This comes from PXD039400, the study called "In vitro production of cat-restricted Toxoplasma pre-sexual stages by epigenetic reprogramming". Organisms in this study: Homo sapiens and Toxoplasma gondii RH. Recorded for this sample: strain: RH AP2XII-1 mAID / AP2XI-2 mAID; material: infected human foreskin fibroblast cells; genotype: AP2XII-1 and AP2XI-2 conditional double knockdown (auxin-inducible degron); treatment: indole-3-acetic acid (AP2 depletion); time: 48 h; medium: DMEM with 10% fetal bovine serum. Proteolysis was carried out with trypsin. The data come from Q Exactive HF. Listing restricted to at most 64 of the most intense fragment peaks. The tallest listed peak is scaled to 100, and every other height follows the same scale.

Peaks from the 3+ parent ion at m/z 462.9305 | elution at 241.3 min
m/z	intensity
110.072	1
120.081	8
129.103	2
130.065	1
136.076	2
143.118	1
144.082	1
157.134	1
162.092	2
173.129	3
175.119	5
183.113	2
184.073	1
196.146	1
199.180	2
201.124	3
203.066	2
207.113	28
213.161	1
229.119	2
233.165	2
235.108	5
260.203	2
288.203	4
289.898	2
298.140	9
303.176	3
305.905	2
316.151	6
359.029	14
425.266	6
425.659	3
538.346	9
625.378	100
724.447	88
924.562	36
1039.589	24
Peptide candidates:
1) SFIDSLVSLHLR	99%
Cleavages seen: 9 of 11
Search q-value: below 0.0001
Taxon: Toxoplasma gondii
Measured neutral mass: 1385.770 Da
Labelled peaks: immonium H at 110.072 | immonium F at 120.081 | internal-SL-28 at 173.129 | y1 at 175.119 | internal-SL-18 at 183.113 | internal-SL at 201.124 | internal-DS at 203.066 | a2 at 207.113 | internal-LV at 213.161 | internal-ID at 229.119 | b2 at 235.108 | y2 at 288.203 | internal-IDS-18 at 298.140 | internal-IDS at 316.151 | y3 at 425.266 | y4 at 538.346 | y5 at 625.378 | y6 at 724.447 | y8 at 924.562 | y9 at 1039.589